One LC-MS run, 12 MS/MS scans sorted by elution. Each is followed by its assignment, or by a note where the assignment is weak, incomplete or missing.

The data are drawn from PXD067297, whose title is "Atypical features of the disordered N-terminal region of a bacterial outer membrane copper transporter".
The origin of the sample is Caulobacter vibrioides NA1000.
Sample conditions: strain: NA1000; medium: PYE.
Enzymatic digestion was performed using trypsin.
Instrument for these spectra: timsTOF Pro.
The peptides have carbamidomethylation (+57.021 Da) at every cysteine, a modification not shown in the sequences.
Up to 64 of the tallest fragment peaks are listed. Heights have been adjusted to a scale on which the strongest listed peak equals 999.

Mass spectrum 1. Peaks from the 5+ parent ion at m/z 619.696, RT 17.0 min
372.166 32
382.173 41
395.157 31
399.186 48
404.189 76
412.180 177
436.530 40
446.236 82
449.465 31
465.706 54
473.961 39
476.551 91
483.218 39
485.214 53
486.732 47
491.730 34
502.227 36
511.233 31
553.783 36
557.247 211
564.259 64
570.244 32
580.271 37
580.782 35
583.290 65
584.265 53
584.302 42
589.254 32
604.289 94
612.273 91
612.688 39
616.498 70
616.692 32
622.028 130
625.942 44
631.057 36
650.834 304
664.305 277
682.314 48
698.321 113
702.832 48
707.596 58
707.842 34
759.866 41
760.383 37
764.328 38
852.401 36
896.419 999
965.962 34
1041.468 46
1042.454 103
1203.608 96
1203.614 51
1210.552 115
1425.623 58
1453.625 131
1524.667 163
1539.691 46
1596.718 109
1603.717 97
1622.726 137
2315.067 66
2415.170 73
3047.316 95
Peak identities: 896.419 -> y8 | 650.834 -> y12 2+ | 664.305 -> b7-H2O | 412.180 -> internal-PQAD | 698.321 -> y6 | 446.236 -> y4 | 583.290 -> y5 | 1203.614 -> y11 | 682.314 -> b7 | 553.783 -> y10 2+
Sequence: QAAPQADPHAGHHMHHAPPPIPTDHAAER, probability 0.90
Monoisotopic mass: 3093.4489 Da
Bonds covered: 8 of 28
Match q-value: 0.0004
Protein's organism: Caulobacter vibrioides
Peptide ends: one end was not made by the enzyme

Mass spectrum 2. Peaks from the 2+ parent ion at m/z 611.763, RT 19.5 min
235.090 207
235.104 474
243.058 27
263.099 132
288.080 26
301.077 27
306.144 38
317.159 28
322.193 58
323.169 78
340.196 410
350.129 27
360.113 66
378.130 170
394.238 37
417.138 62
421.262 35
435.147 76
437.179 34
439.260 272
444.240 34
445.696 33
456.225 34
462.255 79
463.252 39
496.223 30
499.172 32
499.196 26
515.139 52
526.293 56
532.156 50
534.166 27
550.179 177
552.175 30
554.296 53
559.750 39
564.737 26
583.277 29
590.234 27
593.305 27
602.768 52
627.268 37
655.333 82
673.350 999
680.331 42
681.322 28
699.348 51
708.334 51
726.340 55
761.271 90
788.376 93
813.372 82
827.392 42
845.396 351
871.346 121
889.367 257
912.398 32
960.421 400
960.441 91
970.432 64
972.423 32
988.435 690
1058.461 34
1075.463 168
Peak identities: 673.350 -> y6 | 988.435 -> b9 | 235.104 -> a2 | 340.196 -> internal-PNK | 960.421 -> y9 | 845.396 -> y8 | 889.367 -> b8 | 235.090 -> y2 | 550.179 -> b5 | 378.130 -> b3 | 1075.463 -> b10 | 263.099 -> b2 | 871.346 -> b8-H2O | 788.376 -> y7 | 960.441 -> a9 | 761.271 -> b7 | 655.333 -> y6-H2O | 462.255 -> y4 | 435.147 -> b4 | 360.113 -> b3-H2O | 970.432 -> b9-H2O | 417.138 -> b4-H2O | 526.293 -> internal-PNKVS | 827.392 -> y8-H2O | 444.240 -> y4-H2O | 350.129 -> a3 | 288.080 -> internal-DGD
Sequence: DFDGDPNKVSE, probability 0.99
Monoisotopic mass: 1221.5150 Da
Bonds covered: 8 of 10
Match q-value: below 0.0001
Protein's organism: Caulobacter vibrioides
Peptide ends: one end was not made by the enzyme

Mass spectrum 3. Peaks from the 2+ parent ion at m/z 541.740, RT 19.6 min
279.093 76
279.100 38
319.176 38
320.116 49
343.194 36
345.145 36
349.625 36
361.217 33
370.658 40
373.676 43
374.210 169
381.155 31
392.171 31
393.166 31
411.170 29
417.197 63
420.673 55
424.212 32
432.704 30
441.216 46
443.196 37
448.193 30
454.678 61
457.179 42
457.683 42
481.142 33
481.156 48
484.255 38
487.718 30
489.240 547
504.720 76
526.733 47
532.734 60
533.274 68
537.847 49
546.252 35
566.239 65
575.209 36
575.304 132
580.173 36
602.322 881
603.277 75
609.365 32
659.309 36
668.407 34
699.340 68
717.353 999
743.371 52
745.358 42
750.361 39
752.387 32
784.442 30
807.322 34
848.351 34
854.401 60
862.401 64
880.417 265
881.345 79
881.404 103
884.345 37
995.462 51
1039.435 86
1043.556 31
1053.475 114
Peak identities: 717.353 -> y6 | 602.322 -> y5 | 489.240 -> y4 | 880.417 -> y7 | 374.210 -> y3 | 699.340 -> y6-H2O | 862.401 -> y7-H2O | 532.734 -> parent-H2O 2+ | 481.156 -> b4
Sequence: SDYDLDQAR, probability 0.99
Monoisotopic mass: 1081.4676 Da
Bonds covered: 5 of 8
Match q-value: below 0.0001
Protein's organism: Caulobacter vibrioides
Peptide ends: one end was not made by the enzyme

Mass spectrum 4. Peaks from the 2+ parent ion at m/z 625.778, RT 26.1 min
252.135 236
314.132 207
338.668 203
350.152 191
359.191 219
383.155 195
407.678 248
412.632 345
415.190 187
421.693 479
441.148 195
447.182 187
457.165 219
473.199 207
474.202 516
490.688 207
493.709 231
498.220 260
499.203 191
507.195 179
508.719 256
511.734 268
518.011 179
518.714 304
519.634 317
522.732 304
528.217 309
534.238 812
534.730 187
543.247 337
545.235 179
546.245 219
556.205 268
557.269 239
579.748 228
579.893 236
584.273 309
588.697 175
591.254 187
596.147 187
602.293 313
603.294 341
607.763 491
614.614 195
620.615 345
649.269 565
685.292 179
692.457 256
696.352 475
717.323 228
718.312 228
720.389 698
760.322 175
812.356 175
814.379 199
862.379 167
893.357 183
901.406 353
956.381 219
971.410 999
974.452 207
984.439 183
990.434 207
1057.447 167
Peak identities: 534.238 -> y5 | 649.269 -> y6 | 901.406 -> b9 | 602.293 -> b6 | 584.273 -> b6-H2O | 717.323 -> b7 | 814.379 -> b8 | 350.152 -> y3 | 893.357 -> y8-NH3 | 984.439 -> b10-H2O
Sequence: TAAPNFDPSTTE, probability 0.50

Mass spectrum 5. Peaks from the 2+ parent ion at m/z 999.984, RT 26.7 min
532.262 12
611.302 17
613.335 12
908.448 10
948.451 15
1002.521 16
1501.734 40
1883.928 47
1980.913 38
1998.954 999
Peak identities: 1998.954 -> parent | 1883.928 -> y17 | 1501.734 -> y13 | 611.302 -> b6 | 532.262 -> y4
Sequence: DAPVDLPHHAGELDVERE, probability 0.60

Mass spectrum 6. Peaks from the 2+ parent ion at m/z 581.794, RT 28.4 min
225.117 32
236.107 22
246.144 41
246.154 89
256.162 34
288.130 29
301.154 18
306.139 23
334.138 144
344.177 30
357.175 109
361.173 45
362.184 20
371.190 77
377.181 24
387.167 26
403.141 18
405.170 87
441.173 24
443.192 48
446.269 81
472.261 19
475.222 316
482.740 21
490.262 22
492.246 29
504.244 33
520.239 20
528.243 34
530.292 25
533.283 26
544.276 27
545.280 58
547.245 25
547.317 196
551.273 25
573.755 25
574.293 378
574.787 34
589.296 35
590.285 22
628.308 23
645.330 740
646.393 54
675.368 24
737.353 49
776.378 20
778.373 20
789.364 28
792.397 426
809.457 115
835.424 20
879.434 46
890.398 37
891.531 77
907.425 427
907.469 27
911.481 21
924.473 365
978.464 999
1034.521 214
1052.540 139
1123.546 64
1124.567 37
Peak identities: 978.464 -> y9 | 645.330 -> y6 | 907.425 -> y8 | 792.397 -> y7 | 574.293 -> y5 | 475.222 -> y4 | 334.138 -> internal-ADF | 246.154 -> y2 | 371.190 -> b4 | 890.398 -> y8-NH3 | 589.296 -> b6 | 256.162 -> b3 | 628.308 -> y6-NH3
Sequence: AIADFAVNDAR, probability 0.99
Monoisotopic mass: 1161.5778 Da
Bonds covered: 7 of 10
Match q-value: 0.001
Protein's organism: Caulobacter vibrioides
Peptide ends: one end was not made by the enzyme

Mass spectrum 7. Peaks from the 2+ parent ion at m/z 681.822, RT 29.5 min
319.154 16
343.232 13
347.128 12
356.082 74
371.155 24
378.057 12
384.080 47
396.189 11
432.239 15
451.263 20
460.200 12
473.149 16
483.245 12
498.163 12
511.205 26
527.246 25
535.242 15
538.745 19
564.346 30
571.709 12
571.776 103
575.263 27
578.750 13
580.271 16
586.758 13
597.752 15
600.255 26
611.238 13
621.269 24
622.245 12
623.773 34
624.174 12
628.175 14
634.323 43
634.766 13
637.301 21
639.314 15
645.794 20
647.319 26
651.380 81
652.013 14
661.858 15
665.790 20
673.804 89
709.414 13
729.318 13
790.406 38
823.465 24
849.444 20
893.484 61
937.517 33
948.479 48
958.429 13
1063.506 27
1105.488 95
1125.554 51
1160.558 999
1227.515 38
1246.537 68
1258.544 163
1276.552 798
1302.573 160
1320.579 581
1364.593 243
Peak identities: 1160.558 -> y12 | 571.776 -> y12-H2O 2+ | 948.479 -> y10 | 634.323 -> y6 | 790.406 -> y8 | 1063.506 -> y11 | 527.246 -> internal-PDGTGV | 371.155 -> internal-PDGT | 637.301 -> y13-H2O 2+ | 432.239 -> y4 | 729.318 -> b8
Sequence: AMPDGTGVAMIDGK, probability 0.80

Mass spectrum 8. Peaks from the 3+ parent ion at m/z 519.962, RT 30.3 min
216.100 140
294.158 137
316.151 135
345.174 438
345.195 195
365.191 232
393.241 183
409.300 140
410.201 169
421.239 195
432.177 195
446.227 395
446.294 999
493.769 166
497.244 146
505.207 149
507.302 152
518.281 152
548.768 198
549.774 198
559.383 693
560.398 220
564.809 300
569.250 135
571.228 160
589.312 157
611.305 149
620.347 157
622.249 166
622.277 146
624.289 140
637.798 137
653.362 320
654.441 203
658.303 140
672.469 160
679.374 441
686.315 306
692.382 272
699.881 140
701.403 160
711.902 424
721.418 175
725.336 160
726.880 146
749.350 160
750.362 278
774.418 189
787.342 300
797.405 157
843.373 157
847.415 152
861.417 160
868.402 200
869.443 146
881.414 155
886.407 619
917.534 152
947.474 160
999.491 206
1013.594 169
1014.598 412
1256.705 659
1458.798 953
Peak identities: 446.294 -> y4 | 1458.798 -> y13 | 559.383 -> y5 | 1256.705 -> y11 | 886.407 -> b8 | 679.374 -> y12 2+ | 345.174 -> internal-TKD | 564.809 -> y10 2+ | 999.491 -> b9 | 868.402 -> b8-H2O | 1013.594 -> y9 | 672.469 -> y6 | 620.347 -> y11-NH3 2+ | 507.302 -> y9 2+
Sequence: VTTKDPDEIITVVK, probability 0.99
Monoisotopic mass: 1556.8661 Da
Bonds covered: 8 of 13
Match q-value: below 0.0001
Protein's organism: Caulobacter vibrioides
Peptide ends: one end was not made by the enzyme

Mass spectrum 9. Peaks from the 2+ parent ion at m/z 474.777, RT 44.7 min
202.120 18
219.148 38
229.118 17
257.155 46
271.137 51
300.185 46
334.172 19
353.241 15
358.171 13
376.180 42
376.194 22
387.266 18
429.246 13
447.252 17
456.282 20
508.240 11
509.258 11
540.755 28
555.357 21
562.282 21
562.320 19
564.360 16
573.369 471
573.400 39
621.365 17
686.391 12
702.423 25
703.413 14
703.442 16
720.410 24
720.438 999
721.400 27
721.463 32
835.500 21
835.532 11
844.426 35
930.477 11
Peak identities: 720.438 -> y6 | 573.369 -> y5 | 702.423 -> y6-H2O | 376.194 -> b3 | 555.357 -> y5-H2O | 562.282 -> b5 | 334.172 -> internal-FVS | 387.266 -> y3 | 229.118 -> b2 | 703.413 -> y6-NH3 | 358.171 -> b3-H2O
Sequence: DIFVSLVR, probability 0.60

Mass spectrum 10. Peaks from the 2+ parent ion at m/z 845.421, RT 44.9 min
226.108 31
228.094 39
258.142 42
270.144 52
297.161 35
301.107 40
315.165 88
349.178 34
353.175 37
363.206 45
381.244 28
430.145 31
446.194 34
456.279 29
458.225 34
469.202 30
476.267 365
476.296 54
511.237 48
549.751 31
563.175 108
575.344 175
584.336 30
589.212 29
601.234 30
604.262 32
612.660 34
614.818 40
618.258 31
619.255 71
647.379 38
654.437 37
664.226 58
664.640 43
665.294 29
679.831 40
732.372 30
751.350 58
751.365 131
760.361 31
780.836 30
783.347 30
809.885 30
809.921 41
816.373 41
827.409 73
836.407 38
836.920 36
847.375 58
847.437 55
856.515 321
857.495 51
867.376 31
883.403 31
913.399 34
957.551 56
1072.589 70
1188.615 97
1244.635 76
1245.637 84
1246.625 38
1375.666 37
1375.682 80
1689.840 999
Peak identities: 1689.840 -> parent | 476.267 -> y4 | 856.515 -> y8 | 575.344 -> y5 | 751.365 -> y15-H2O 2+ | 315.165 -> b4 | 1245.637 -> y12 13C | 1375.682 -> y13 | 1244.635 -> y12 | 1072.589 -> y10 | 957.551 -> y9 | 258.142 -> y2-H2O | 679.831 -> y13-NH3 2+ | 836.407 -> parent-H2O 2+ | 836.920 -> parent-NH3 2+ | 297.161 -> b4-H2O | 618.258 -> b7 | 760.361 -> y15 2+
Sequence: AVGSMGDDTPLAVLSEK, probability 0.99
Monoisotopic mass: 1688.8291 Da
Bonds covered: 8 of 16
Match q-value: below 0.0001
Protein's organism: Caulobacter vibrioides
Peptide ends: one end was not made by the enzyme

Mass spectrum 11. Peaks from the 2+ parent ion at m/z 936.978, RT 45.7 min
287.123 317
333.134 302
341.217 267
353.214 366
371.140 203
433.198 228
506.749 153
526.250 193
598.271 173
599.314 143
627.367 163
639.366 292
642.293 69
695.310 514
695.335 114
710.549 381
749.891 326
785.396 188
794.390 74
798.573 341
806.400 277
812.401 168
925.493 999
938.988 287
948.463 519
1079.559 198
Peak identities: 925.493 -> b9 | 948.463 -> y9 | 353.214 -> internal-PGVV | 639.366 -> b13 2+ | 806.400 -> b16-NH3 2+ | 433.198 -> y4 | 1079.559 -> b11 | 812.401 -> b8 | 695.335 -> y6 | 794.390 -> y7 | 642.293 -> b6
Sequence: AGHVNYGIIPGVVYTSPE, probability 0.90
Monoisotopic mass: 1871.9418 Da
Bonds covered: 7 of 17
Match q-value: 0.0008
Protein's organism: Caulobacter vibrioides
Peptide ends: one end was not made by the enzyme

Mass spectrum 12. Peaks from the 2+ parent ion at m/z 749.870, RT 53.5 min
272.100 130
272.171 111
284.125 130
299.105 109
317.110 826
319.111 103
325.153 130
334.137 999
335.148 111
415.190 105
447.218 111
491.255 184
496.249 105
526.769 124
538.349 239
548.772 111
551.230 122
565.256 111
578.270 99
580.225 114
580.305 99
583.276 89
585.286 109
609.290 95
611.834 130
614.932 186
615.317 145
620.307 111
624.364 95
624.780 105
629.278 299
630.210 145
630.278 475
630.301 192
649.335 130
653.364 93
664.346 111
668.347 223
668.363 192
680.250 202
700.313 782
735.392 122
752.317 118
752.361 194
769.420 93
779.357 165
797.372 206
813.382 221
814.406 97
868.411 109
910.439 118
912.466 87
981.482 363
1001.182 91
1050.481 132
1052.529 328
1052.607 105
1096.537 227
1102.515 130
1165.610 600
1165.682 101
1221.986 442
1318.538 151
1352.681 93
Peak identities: 334.137 -> y2 | 1165.610 -> b12 | 981.482 -> b10 | 1052.529 -> b11 | 629.278 -> internal-PSDLTD | 813.382 -> y7-H2O | 668.363 -> b7 | 615.317 -> y5 | 284.125 -> internal-DPA | 447.218 -> y3 | 769.420 -> b8
Sequence: AIAPSDLTDPALWE, probability 0.80